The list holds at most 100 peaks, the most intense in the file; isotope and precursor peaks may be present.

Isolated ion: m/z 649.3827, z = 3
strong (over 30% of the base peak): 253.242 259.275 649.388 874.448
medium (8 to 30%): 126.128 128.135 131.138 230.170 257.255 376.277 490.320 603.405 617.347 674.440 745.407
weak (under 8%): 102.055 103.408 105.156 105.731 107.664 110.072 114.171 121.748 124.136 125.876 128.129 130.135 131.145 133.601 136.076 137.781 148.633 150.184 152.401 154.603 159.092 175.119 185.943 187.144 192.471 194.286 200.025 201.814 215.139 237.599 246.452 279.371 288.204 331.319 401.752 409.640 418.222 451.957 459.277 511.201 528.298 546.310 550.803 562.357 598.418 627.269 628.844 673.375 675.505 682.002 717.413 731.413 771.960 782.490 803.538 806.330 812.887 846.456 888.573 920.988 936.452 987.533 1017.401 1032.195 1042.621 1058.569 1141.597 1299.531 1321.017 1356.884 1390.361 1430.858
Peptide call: [+229.1629]-GATSAQELATIAINK[+229.1629]
Est. probability: 99%
Theoretical neutral mass: 1945.1250 Da; Precursor error: +0.7 ppm; Intensity explained: 65%; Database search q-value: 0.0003
Peak assignments:
* 102.055 = immonium E
* 126.128 = tag reporter
* 128.129 = tag reporter
* 128.135 = tag reporter
* 130.135 = tag reporter
* 131.138 = tag reporter
* 131.145 = tag reporter
* 187.144 = internal TI-CO
* 215.139 = internal TI
* 230.170 = intact tag
* 376.277 = y_1+
* 459.277 = b_3+
* 490.320 = y_2+
* 528.298 = b_4-H2O+
* 546.310 = b_4+
* 603.405 = y_3+
* 617.347 = b_5+
* 649.388 = parent+++
* 674.440 = y_4+
* 717.413 = a_6+
* 745.407 = b_6+
* 846.456 = a_7+
* 874.448 = b_7+
* 888.573 = y_6+
* 987.533 = b_8+
* 1058.569 = b_9+
* 1141.597 = b_10-H2O+

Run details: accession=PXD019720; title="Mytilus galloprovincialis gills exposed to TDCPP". Species of origin: Mytilus galloprovincialis. The protease here was trypsin. Instrument = LTQ Orbitrap Elite.